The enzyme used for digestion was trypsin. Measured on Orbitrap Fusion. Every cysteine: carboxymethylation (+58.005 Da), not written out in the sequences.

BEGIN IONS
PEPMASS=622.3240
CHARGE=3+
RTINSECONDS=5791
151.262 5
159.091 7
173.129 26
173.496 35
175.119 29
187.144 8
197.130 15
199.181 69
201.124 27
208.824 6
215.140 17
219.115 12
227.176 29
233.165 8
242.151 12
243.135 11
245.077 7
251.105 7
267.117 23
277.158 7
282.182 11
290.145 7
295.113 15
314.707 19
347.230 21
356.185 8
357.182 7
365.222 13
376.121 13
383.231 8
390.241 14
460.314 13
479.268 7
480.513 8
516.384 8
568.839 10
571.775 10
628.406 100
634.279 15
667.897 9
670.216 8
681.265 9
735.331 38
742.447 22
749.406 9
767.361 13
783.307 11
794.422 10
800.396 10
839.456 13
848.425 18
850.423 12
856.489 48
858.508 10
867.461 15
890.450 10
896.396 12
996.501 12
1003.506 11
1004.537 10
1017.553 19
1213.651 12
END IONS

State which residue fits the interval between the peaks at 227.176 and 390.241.
The gap equals 163.065 and corresponds to tyrosine (Y), which has a residue mass of 163.063.

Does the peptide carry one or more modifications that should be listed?
No modifications to list.

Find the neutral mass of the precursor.
Mass (neutral) 1863.950 Da, computed as (m/z − 1.00728) × 3.

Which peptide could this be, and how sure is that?
ILYMMDEINNPALTVK
Confidence: 99%

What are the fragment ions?
y3 (347.230) | y4 (460.314) | y6 (628.406) | y6(2+) (314.707) | y7 (742.447) | y8 (856.489) | y11 (1213.651) | b2 (227.176) | b3 (390.241) | b7 (896.396) | a2 (199.181) | internal PAL (282.182) | internal MDE (376.121) | internal PALT (383.231)